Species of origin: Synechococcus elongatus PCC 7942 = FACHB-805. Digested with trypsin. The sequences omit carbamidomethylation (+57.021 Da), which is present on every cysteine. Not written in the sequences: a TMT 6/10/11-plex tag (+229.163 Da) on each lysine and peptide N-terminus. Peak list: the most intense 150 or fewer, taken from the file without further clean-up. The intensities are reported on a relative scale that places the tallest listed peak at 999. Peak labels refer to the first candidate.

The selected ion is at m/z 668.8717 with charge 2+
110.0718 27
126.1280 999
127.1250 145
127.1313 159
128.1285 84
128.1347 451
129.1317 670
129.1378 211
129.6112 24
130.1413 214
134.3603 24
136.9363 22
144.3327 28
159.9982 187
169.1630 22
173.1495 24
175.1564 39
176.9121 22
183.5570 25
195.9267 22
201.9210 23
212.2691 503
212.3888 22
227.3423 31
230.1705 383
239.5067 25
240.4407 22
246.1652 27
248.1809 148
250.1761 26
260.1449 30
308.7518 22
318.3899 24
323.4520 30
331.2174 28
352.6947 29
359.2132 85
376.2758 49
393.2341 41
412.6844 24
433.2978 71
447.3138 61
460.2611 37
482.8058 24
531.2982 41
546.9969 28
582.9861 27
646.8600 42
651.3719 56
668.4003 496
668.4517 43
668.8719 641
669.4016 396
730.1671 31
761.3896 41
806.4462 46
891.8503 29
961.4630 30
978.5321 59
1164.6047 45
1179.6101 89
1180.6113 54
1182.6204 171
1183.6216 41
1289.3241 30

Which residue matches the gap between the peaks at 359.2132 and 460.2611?
Delta = 101.0479; match: threonine (T) (residue mass 101.0477).

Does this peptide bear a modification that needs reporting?
None to report.

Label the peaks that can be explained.
376.2758 y1, 447.3138 y2, 806.4462 y5, 978.5321 y7, 359.2132 b1, 460.2611 b2, 531.2982 b3, 761.3896 b5, 961.4630 b7, 331.2174 a1, 668.8719 p(2+), 230.1705 whole tag, 126.1280 reporter, 127.1250 reporter, 127.1313 reporter, 128.1285 reporter, 128.1347 reporter, 129.1317 reporter, 129.1378 reporter, 130.1413 reporter

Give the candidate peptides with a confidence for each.
- ETATEEAK [99%]

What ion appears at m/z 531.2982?
The peak at m/z 531.2982 is b3: the first 3 residues (ETA), charge 1+.